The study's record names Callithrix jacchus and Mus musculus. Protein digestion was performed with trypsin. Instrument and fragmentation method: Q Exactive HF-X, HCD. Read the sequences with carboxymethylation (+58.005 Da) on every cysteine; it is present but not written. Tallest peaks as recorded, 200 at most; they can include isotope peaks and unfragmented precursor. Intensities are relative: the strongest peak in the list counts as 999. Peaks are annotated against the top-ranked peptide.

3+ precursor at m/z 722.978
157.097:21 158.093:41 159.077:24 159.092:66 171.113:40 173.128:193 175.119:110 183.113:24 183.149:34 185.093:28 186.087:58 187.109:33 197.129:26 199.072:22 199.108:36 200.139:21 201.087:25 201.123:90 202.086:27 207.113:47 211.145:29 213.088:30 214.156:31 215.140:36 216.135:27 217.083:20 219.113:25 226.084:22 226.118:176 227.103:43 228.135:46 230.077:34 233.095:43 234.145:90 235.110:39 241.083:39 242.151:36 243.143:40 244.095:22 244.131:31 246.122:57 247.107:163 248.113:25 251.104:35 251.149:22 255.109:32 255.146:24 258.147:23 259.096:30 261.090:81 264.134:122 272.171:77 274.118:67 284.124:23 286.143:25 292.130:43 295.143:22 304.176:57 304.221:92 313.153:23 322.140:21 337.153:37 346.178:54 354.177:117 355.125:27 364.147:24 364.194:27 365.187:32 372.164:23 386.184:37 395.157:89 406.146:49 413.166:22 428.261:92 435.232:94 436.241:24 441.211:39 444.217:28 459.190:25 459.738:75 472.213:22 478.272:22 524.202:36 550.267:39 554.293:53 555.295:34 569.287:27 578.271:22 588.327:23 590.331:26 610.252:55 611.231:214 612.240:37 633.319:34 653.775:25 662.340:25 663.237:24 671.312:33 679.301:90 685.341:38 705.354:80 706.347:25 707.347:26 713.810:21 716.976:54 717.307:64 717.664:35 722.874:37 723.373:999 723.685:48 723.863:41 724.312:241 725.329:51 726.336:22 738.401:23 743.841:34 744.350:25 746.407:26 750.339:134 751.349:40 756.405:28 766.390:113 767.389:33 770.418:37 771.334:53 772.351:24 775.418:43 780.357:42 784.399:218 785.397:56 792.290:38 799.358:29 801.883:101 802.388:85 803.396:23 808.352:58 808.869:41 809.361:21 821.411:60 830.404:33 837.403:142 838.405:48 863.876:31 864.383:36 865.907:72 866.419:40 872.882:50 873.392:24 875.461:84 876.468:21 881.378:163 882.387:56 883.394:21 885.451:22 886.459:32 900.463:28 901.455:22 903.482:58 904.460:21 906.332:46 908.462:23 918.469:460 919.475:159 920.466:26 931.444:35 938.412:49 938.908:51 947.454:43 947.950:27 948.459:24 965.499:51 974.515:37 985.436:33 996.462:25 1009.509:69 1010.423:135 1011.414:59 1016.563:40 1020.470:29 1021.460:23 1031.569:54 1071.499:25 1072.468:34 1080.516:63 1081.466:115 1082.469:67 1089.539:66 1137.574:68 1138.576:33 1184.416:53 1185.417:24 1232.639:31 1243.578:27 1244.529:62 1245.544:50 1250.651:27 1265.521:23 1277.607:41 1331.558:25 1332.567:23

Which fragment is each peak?
- 611.23: y5
- 837.40: y7
- 264.13: a2
- 234.15: y2
- 395.16: y3
- 274.12: b2-18
- 717.31: p-18(3+) iso1
- 1080.52: y9
- 1011.41: y16-17(2+)
- 808.35: y13(2+)
- 716.98: p-18(3+)
- 1184.42: b9-18
- 938.91: y15(2+) iso1
- 965.50: y8
- 872.88: y14(2+)
- 938.41: y15(2+)
- 406.15: b3-17
- 838.41: y7 iso1
- 906.33: b7-18
- 292.13: b2
- 792.29: b6-18
- 612.24: y5 iso1
- 864.38: y14-18(2+) iso1
- 524.20: y4
- 743.84: y12(2+)
- 863.88: y14-18(2+)
- 799.36: y13-18(2+)
- 216.14: y2-18
- 1243.58: y10
- 663.24: b5-18
- 1185.42: b9-18 iso1

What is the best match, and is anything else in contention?
QYMEEENYDKIISECSK, 99%
Probable second peptide in the scan: LSYAEMAEDYPR/2 at m/z 722.82, with y1 175.12, b2 201.12, y2 272.17, y3 435.23, y5 679.30, y6 750.34, y7 881.38, y8 1010.42, y9 1081.47, y10 1244.53, y11 1331.56